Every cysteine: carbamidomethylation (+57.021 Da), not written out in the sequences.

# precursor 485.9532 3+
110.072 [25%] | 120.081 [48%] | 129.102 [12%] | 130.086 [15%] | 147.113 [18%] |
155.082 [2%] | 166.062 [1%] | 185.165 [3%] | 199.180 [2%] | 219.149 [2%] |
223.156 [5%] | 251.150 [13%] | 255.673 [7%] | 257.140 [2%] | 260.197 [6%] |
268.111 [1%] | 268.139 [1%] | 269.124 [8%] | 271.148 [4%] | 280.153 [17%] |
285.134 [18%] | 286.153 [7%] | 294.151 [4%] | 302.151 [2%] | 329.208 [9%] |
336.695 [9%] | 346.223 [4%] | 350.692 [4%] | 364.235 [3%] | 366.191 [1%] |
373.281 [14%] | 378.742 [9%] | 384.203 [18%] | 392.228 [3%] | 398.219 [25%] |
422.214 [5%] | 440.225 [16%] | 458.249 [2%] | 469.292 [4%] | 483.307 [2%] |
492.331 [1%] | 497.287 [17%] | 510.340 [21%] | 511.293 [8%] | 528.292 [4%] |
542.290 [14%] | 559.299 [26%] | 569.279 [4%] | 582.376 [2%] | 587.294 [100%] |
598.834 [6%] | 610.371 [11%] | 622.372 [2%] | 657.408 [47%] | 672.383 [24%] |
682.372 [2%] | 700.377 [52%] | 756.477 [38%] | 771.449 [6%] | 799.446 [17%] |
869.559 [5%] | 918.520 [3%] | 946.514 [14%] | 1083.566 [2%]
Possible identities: {"ERPGFIVFHLLK": "near certain"}
Mods: none
Mass error: -1.4 ppm
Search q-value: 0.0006
Marked peaks:
147.113,y1+ +K
260.197,y2+ +L
373.281,y3+ +L
510.340,y4+ +H
255.673,y4++
657.408,y5+ +F
329.208,y5++
756.477,y6+ +V
378.742,y6++
869.559,y7+ +I
286.153,b2+ +ER
440.225,b4+ +PG
587.294,b5+ +F
294.151,b5++
700.377,b6+ +I
350.692,b6++
799.446,b7+ +V
946.514,b8+ +F
1083.566,b9+ +H
542.290,b9++
598.834,b10++ +L
129.102,y1-H2O+
130.086,y1-NH3+
492.331,y4-H2O+
268.139,b2-H2O+
269.124,b2-NH3+
422.214,b4-H2O+
569.279,b5-H2O+
682.372,b6-H2O+
559.299,a5+
672.383,a6+
771.449,a7+
918.520,a8+
155.082,internal PG
223.156,internal HL-CO
251.150,internal HL
257.140,internal FH-CO
285.134,internal FH
302.151,internal PGF
364.235,internal HLL
384.203,internal VFH
398.219,internal FHL
458.249,internal RPGF
497.287,internal IVFH
110.072,imm(H)
120.081,imm(F)

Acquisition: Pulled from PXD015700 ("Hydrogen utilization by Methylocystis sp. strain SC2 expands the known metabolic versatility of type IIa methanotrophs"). The biological source of the sample is Methylocystis hydrogenophila. Sample conditions: strain: SC2; material: cells. Proteolysis: trypsin. Spectra were acquired on Q Exactive.